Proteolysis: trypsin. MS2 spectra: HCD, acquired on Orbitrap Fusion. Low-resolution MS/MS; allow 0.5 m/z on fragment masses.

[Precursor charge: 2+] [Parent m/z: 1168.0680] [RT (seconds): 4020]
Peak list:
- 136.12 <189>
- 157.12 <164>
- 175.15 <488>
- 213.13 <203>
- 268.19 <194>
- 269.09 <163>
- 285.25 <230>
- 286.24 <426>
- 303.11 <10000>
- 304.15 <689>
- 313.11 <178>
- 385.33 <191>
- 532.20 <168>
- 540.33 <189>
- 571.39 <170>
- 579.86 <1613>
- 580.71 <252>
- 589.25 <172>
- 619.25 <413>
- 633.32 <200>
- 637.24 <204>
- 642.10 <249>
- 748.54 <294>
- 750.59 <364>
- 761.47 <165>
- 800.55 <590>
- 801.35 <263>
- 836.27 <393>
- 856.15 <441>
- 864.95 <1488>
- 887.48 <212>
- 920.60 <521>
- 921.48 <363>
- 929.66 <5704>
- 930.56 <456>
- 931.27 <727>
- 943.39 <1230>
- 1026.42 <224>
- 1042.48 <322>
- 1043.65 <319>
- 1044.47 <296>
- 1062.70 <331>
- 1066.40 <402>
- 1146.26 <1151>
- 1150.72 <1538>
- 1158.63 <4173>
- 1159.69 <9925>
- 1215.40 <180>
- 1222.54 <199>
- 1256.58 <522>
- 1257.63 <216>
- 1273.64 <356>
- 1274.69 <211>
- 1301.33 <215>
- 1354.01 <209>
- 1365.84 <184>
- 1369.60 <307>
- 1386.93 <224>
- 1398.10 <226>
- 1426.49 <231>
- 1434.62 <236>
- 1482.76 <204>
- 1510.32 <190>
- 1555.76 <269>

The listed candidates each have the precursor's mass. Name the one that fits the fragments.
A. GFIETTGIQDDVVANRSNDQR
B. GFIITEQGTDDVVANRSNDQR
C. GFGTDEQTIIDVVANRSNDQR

C. Series b and y, matched ions: 10 for A, 10 for B and 16 for C.

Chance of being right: 0.99
Fragment ions: [(303.11, "y2"), (929.66, "y16²⁺"), (1158.63, "y10"), (579.86, "y10²⁺"), (864.95, "y15²⁺"), (943.39, "y8-NH3"), (1256.58, "y11-NH3"), (175.15, "y1"), (286.24, "y2-NH3"), (619.25, "y5"), (836.27, "b8"), (750.59, "y13²⁺"), (1273.64, "y11"), (1042.48, "y9-NH3"), (1369.60, "y12-NH3"), (285.25, "y2-H2O"), (1257.63, "y11-NH3+i"), (1274.69, "y11+i"), (1482.76, "y13-NH3"), (637.24, "y11²⁺"), (589.25, "b6-H2O"), (532.20, "y4"), (157.12, "y1-H2O")]